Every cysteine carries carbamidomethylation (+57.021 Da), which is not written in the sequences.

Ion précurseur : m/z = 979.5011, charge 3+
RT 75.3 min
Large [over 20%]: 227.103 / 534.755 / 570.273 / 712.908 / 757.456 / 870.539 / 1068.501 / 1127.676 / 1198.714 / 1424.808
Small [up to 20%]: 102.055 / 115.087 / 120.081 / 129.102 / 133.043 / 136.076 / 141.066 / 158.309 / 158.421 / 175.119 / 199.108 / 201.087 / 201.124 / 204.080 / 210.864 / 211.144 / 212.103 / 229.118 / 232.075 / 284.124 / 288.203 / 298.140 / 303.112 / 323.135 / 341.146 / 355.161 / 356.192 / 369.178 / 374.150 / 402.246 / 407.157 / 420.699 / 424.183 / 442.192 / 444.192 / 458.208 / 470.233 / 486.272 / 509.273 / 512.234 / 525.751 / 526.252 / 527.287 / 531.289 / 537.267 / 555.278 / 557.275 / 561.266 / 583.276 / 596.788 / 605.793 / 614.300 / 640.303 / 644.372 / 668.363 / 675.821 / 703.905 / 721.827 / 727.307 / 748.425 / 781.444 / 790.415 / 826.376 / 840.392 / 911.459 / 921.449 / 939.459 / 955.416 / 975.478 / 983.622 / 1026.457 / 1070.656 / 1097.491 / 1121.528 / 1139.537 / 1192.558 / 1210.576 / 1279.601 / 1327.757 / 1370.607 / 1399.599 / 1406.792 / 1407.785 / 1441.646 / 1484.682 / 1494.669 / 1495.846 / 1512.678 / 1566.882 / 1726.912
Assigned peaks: 175.119: y1; 288.203: y2; 402.246: y3; 531.289: y4; 644.372: y5; 757.456: y6; 870.539: y7; 983.622: y8; 1070.656: y9; 1127.676: y10; 1198.714: y11; 1327.757: y12; 1424.808: y13; 712.908: y13(2+); 1495.846: y14; 748.425: y14(2+); 1566.882: y15; 1726.912: y16; 211.144: b2; 458.208: b4; 557.275: b5; 614.300: b6; 840.392: b8; 939.459: b9; 1068.501: b10; 1139.537: b11; 1210.576: b12; 1370.607: b13; 1441.646: b14; 1512.678: b15; 1406.792: y13-18; 1407.785: y13-17; 703.905: y13-18(2+); 921.449: b9-18; 1121.528: b11-18; 1192.558: b12-18; 1494.669: b15-18; 911.459: a9; 1484.682: a15; 199.108: internal PE-28; 201.087: internal EA; 201.124: internal SI; 204.080: internal AC-28; 227.103: internal PE; 229.118: internal EV; 232.075: internal AC; 284.124: internal GPE; 298.140: internal APE; 303.112: internal AAC; 355.161: internal PEAG; 369.178: internal AAPE; 374.150: internal AACA; 442.192: internal PEAGS; 444.192: internal PSCV; 526.252: internal PEVEA; 555.278: internal PEAGSI; 102.055: immonium E; 133.043: immonium C(cam)
Top hit: LPSCVGPEVEAACAAPEAGSIILLENLR
Confidence in the match: fairly high
Other possibilities: PLSCVGPEVEAACAAPEAGSIILLENLR, very low
Two adjacent residues could be the other way round.
Mods: only the fixed ones | Chemical formula: C126H210N34O42S2 | Error: +1.1 ppm | Source protein: Phosphoglycerate kinase (LOC116299999, A0A6P8IBD6) | Protein positions: 94-121 | Measured neutral mass: 2935.481 Da | Specificity: one end was not made by the enzyme | Order not fixed by the main ion series: L1-P2, S3-C4, P7-E8

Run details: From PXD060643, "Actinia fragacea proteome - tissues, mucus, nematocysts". Sample source (organism): Actinia fragacea. Sample conditions: extract: SDT buffer protein extract, trypsin digest. The proteins underwent trypsin digestion. Measured on Q Exactive HF (HCD).